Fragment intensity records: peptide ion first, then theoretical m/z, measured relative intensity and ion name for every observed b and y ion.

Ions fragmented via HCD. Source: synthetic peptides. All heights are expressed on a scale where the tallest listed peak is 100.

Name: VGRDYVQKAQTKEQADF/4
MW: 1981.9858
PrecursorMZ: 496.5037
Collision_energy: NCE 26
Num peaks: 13
166.086 43 y1
281.113 7 y2
473.759 2 b8++
509.277 4 b9++
568.301 7 b15+++
573.307 4 b10++
583.296 2 y10++
591.289 4 b5
606.643 100 b16+++
623.831 5 b11++
628.646 7 y16+++
690.357 2 b6
818.416 4 b7

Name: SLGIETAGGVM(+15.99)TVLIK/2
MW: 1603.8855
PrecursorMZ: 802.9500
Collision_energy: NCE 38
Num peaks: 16
147.113 17 y1
201.123 58 b2
258.145 100 b3
260.197 13 y2
371.229 6 b4
373.281 19 y3
472.349 9 y4
500.271 2 b5
573.397 8 y5
720.432 6 y6
819.501 2 y7
876.522 3 y8
933.544 12 y9
1004.581 6 y10
1105.629 7 y11
1234.671 4 y12

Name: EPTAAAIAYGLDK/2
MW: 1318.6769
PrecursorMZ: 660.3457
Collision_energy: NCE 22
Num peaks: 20
147.113 18 y1
227.103 4 b2
262.140 13 y2
375.224 5 y3
399.187 5 b4
432.245 24 y4
461.256 2 y9++
470.225 7 b5
541.262 8 b6
547.298 12 y11++
595.309 33 y5
595.824 15 y12++
654.346 21 b7
666.346 100 y6
725.383 3 b8
779.430 71 y7
850.467 99 y8
921.504 65 y9
992.541 14 y10
1093.589 14 y11

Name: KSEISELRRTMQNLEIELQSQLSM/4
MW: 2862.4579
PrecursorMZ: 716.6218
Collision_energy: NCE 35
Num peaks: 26
150.058 53 y1
173.092 2 b3++
237.090 78 y2
345.177 1 b3
350.174 8 y3
562.970 3 b14+++
605.984 32 b15+++
643.679 26 b16+++
666.359 3 b11++
674.336 3 b6
686.693 100 b17+++
724.388 28 b18+++
730.388 9 b12++
767.074 23 b19+++
787.420 3 b7
796.085 7 b20+++
838.771 3 b21+++
843.951 3 b14++
876.466 4 b22+++
908.473 24 b15++
965.015 12 b16++
1029.536 68 b17++
1086.078 26 b18++
1150.107 10 b19++
1193.623 5 b20++
1257.653 5 b21++

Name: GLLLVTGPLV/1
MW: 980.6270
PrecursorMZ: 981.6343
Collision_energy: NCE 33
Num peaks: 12
171.113 8 b2
231.170 4 y2
284.197 100 b3
328.223 38 y3
385.245 29 y4
397.281 33 b4
486.292 15 y5
496.349 7 b5
585.361 5 y6
597.397 4 b6
654.419 3 b7
751.471 2 b8

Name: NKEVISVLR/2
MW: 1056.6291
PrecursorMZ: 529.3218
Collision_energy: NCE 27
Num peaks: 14
175.119 6 y1
243.145 29 b2
288.203 2 y2
372.188 29 b3
387.271 4 y3
471.256 16 b4
472.300 22 y8++
474.303 23 y4
584.340 6 b5
587.388 42 y5
686.456 63 y6
770.441 1 b7
815.499 100 y7
883.525 1 b8

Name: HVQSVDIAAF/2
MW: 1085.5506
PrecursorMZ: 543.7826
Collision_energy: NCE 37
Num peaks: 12
166.086 70 y1
237.123 19 y2
276.150 1 b5++
333.664 4 b6++
365.193 8 b3
452.225 8 b4
536.271 2 y5
551.294 6 b5
666.321 100 b6
779.405 34 b7
850.442 11 b8
921.479 2 b9

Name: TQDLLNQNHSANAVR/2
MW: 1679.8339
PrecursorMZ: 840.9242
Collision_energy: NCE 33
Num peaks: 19
175.119 39 y1
230.114 27 b2
345.140 100 b3
345.224 8 y3
458.225 26 b4
459.267 7 y4
530.305 7 y5
555.774 23 y10++
612.316 9 y11++
617.337 42 y6
668.858 21 y12++
726.371 21 y13++
754.395 45 y7
868.438 46 y8
996.497 42 y9
1110.540 83 y10
1223.624 39 y11
1336.708 8 y12
1451.735 19 y13

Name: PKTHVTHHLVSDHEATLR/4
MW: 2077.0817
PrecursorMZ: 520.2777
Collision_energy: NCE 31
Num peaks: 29
175.119 21 y1
226.155 36 b2
363.698 29 y6++
389.251 14 y3
426.558 36 y11+++
460.288 64 y4
464.728 21 y8++
469.751 21 b8++
472.244 7 y12+++
497.260 21 b13+++
505.927 7 y13+++
514.262 36 y9++
526.293 14 b9++
540.274 14 b14+++
570.804 36 y10++
584.636 36 y15+++
589.330 100 y5
618.319 93 y16+++
639.333 21 y11++
661.017 29 y17+++
676.857 43 b12++
707.863 14 y12++
726.389 14 y6
745.387 7 b13++
758.387 14 y13++
801.437 14 b7
807.921 21 y14++
928.448 14 y8
1027.517 14 y9

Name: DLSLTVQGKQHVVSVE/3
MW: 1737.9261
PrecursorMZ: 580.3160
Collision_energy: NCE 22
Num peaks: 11
148.060 74 y1
229.118 32 b2
316.150 11 b3
655.857 16 y12++
703.394 11 b13++
712.399 21 y13++
746.910 32 b14++
755.915 100 y14++
757.409 5 b7
796.444 21 b15++
797.415 11 y7

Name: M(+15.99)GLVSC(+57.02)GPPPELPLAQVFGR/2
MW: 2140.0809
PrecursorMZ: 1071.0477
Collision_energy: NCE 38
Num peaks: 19
175.119 21 y1
205.064 53 b2
232.140 14 y2
318.148 100 b3
379.209 13 y3
478.277 5 y4
606.336 6 y5
662.375 37 y12++
677.373 12 y6
710.901 5 y13++
887.510 73 y8
1000.594 36 y9
1129.636 4 y10
1226.689 42 y11
1323.742 47 y12
1420.795 42 y13
1477.816 31 y14
1637.847 10 y15
1724.879 10 y16